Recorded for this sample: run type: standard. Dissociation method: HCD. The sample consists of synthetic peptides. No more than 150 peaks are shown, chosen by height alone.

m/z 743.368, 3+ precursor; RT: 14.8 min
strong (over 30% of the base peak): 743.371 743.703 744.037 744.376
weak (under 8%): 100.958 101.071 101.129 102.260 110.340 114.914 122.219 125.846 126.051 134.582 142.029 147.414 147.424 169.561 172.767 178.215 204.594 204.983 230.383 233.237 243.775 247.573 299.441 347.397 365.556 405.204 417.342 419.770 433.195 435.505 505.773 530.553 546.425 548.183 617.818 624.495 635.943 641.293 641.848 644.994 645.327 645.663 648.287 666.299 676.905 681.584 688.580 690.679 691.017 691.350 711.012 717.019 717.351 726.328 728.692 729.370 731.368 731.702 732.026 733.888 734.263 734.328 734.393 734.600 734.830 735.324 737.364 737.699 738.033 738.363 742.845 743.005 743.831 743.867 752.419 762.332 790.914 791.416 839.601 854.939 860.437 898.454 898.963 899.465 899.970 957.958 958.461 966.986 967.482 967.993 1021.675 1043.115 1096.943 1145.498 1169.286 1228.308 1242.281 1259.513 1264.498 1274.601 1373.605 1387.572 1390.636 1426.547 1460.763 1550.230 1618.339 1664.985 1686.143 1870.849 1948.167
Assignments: y13^2 at 641.848, y15^2 at 733.888, y16^2 at 790.914, y17^2 at 854.939, y18^2 at 898.454, y19^2 at 966.986, y19^3 at 644.994, y20^3 at 690.679, b4 at 433.195, b6 at 648.287, b7 at 762.332, parent-H2O^3 at 737.364, parent^3 at 743.371, immonium Q at 101.071, y19^3 13C at 645.327, y19^3 13C2 at 645.663, y20^3 13C at 691.017, y20^3 13C2 at 691.350, y15^2 13C at 734.393, parent-H2O^3 13C at 737.699, parent-H2O^3 13C2 at 738.033, parent-H2O^3 13C3 at 738.363, parent^3 13C at 743.703, parent^3 13C2 at 744.037, parent^3 13C3 at 744.376, y16^2 13C at 791.416, y18^2 13C at 898.963, y18^2 13C2 at 899.465, y18^2 13C3 at 899.970, y19^2 13C at 967.482
Top candidate: GTHHSQNPSPGSSSPRPSVVGR
Chance of being right: 90%
Mods: none
Theoretical neutral mass: 2227.0842 Da
Bond coverage: 7 of 21
Precursor neutral mass: 2227.082 Da
Residues whose order the peaks leave open: G1-T2, P8-S9, P10-R22